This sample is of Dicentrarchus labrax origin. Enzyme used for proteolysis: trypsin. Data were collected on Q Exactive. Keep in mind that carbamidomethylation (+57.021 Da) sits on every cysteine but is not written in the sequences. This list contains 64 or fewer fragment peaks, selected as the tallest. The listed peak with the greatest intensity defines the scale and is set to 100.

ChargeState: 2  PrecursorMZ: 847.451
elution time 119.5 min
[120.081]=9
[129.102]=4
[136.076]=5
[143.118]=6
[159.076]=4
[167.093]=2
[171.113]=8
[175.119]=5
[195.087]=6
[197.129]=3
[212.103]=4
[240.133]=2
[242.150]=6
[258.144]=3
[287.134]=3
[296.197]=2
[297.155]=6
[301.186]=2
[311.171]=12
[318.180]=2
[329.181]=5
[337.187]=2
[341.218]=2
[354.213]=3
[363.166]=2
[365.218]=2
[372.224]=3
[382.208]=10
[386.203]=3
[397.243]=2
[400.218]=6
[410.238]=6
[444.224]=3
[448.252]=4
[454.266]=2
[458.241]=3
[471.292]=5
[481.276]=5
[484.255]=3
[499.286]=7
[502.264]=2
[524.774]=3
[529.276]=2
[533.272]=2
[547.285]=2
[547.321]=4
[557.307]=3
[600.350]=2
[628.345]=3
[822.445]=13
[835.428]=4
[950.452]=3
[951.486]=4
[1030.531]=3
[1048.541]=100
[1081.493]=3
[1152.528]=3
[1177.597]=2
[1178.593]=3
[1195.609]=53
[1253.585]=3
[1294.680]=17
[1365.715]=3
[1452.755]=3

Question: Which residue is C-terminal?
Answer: Arginine, written R.

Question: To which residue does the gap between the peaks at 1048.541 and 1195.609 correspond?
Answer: Between the peaks lies a gap of 147.068, matching phenylalanine (F), for which the residue mass is 147.068.

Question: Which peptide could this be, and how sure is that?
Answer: GLASAVFPEGAFVSVSR
Posterior probability: 99%

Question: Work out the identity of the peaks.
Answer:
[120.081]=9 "imm F"
[129.102]=4 "n/a"
[136.076]=5 "n/a"
[143.118]=6 "a2"
[159.076]=4 "internal AS"
[167.093]=2 "n/a"
[171.113]=8 "b2"
[175.119]=5 "y1"
[195.087]=6 "n/a"
[197.129]=3 "n/a"
[212.103]=4 "n/a"
[240.133]=2 "internal SAV-H2O"
[242.150]=6 "b3"
[258.144]=3 "internal SAV"
[287.134]=3 "n/a"
[296.197]=2 "n/a"
[297.155]=6 "n/a"
[301.186]=2 "a4"
[311.171]=12 "b4-H2O"
[318.180]=2 "internal AVF"
[329.181]=5 "b4"
[337.187]=2 "n/a"
[341.218]=2 "n/a"
[354.213]=3 "n/a"
[363.166]=2 "n/a"
[365.218]=2 "n/a"
[372.224]=3 "a5"
[382.208]=10 "b5-H2O"
[386.203]=3 "n/a"
[397.243]=2 "n/a"
[400.218]=6 "b5"
[410.238]=6 "n/a"
[444.224]=3 "n/a"
[448.252]=4 "y4"
[454.266]=2 "n/a"
[458.241]=3 "n/a"
[471.292]=5 "a6"
[481.276]=5 "b6-H2O"
[484.255]=3 "n/a"
[499.286]=7 "b6"
[502.264]=2 "n/a"
[524.774]=3 "y10++"
[529.276]=2 "n/a"
[533.272]=2 "n/a"
[547.285]=2 "n/a"
[547.321]=4 "y5"
[557.307]=3 "n/a"
[600.350]=2 "n/a"
[628.345]=3 "b7-H2O"
[822.445]=13 "y8"
[835.428]=4 "n/a"
[950.452]=3 "n/a"
[951.486]=4 "y9"
[1030.531]=3 "y10-H2O"
[1048.541]=100 "y10"
[1081.493]=3 "n/a"
[1152.528]=3 "n/a"
[1177.597]=2 "y11-H2O"
[1178.593]=3 "y11-NH3"
[1195.609]=53 "y11"
[1253.585]=3 "n/a"
[1294.680]=17 "y12"
[1365.715]=3 "y13"
[1452.755]=3 "y14"

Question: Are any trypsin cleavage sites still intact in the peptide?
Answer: No, none.

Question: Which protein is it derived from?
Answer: Phospholipase A-2-activating protein (A0A8C4I0E7), residues 22 to 38; the same sequence is also encoded elsewhere (other genes: 4).